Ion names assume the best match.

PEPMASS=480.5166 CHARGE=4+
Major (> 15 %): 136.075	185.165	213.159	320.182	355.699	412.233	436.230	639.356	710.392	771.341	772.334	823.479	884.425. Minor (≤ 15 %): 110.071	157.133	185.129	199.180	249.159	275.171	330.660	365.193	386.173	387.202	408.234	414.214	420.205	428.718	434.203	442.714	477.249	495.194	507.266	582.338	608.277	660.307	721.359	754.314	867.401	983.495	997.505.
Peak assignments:
275.171 → y3 +AGK
412.233 → y4 +H
582.338 → y6 +GL
639.356 → y7 +G
320.182 → y7++
710.392 → y8 +A
355.699 → y8++
823.479 → y9 +L
213.159 → b2 +VL
983.495 → b8
185.165 → a2
157.133 → LA-CO internal
185.129 → LA internal
365.193 → GGLH internal
414.214 → YLH internal
495.194 → HN(+0.98)NQ internal
110.071 → imm(H)
136.075 → imm(Y)
Possible sequences:
1. VLYLHN(+0.98)NQLLAGGLHAGK	35%
2. VLYLHNN(+0.98)QLLAGGLHAGK	35%
3. VLYLHNNQ(+0.98)LLAGGLHAGK	20%
From protein: Interleukin-36 receptor antagonist protein (IL36RN, Q9UBH0); Protein positions: 18-35; Neutral mass: 1918.037 Da

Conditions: Species sampled: Homo sapiens. Protease for the digest: trypsin. The data were collected using HCD fragmentation.